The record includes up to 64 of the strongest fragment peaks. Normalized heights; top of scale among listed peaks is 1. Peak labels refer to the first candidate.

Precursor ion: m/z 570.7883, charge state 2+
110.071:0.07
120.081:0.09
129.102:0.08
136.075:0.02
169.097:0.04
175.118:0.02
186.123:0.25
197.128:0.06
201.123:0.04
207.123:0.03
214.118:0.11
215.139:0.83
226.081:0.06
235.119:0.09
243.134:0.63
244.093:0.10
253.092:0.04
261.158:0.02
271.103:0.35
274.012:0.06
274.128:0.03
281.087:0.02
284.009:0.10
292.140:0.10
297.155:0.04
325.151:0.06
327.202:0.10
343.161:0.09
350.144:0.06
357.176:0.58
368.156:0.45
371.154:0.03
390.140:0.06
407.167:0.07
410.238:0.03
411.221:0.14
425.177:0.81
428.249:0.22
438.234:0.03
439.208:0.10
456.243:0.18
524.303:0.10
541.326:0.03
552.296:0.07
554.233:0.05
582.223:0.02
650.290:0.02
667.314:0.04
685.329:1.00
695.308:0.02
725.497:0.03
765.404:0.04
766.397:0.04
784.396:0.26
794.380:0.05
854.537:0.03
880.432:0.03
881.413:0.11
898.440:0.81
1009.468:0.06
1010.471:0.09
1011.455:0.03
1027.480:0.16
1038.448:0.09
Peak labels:
y2 +HD	271.10
y3 +P	368.16
y4 +G	425.18
y6 +LF	685.33
y7 +V	784.40
y8 +N	898.44
y9 +E	1027.48
b2 +LE	243.13
b3 +N	357.18
b4 +V	456.24
y2-H2O	253.09
y3-H2O	350.14
y4-H2O	407.17
y5-H2O	554.23
y6-H2O	667.31
y8-H2O	880.43
y8-NH3	881.41
y9-H2O	1009.47
b4-H2O	438.23
b5-NH3	552.30
a2	215.14
a4	428.25
int. NV-CO	186.12
int. PH-CO	207.12
int. NV	214.12
int. EN-H2O	226.08
int. PH	235.12
int. EN	244.09
int. LF	261.16
int. GPH	292.14
int. ENV-H2O	325.15
int. NVL	327.20
int. ENV	343.16
int. FGPH	439.21
immonium H	110.07
immonium F	120.08
Leading candidate: LENVLFGPHD - near certain, 99%
Mods: none
Molecular formula: C52H77N13O16
Backbone bonds with an ion: 7 of 9
From protein: Exosome complex component 10 (EXOSC10, Q01780)
Order not shown by the fragments: L5-F6, H9-D10

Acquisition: The sample was sourced from Homo sapiens. Fragmentation: HCD.